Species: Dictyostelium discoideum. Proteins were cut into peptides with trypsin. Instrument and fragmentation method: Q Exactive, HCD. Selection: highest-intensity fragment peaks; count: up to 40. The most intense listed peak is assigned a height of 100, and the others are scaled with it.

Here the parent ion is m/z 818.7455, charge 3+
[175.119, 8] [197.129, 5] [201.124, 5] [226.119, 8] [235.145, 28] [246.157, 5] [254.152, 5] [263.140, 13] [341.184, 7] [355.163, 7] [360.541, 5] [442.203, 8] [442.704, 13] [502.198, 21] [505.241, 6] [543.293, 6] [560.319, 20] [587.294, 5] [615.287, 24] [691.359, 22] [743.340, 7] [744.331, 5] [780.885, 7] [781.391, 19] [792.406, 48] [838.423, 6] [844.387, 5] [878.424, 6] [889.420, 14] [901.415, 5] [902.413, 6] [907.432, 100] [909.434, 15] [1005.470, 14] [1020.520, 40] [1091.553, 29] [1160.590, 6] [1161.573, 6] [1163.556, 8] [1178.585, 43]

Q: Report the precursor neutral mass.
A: By the relation M = (m/z − 1.00728) × 3, M is 2453.215 Da.

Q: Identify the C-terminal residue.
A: R, arginine.

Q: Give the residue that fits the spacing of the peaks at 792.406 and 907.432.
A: The spacing of 115.026 matches aspartate (D), whose residue mass is 115.027.

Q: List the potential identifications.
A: VYPQEM(+15.99)IQTGISAIDTMNSIAR (very strong, 99%)

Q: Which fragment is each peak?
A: 907.432 = y8; 792.406 = y7; 1178.585 = y11; 1020.520 = y9; 1091.553 = y10; 235.145 = a2; 615.287 = PQEM(+15.99)I internal; 691.359 = y6; 502.198 = PQEM(+15.99) internal; 560.319 = y5; 1005.470 = b8; 889.420 = y8-H2O; 263.140 = b2; 175.119 = y1; 226.119 = PQ internal; 1163.556 = b10; 780.885 = y15-NH3 2+; 743.340 = PQEM(+15.99)IQ internal; 355.163 = PQE internal; 1161.573 = y11-NH3; 1160.590 = y11-H2O; 543.293 = y5-NH3; 246.157 = y2; 201.124 = IS internal

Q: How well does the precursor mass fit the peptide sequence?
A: The expected m/z is 818.7383, making the error +8.8 ppm.

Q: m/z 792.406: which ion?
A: The ion observed at m/z 792.406 is y7. It represents the last 7 residues (TMNSIAR), charge 1+.

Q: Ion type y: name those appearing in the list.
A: y1, y2, y5, y6, y7, y8, y9, y10 and y11.

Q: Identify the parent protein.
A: V-type proton ATPase subunit B (vatB, Q76NU1), residues 140 to 161.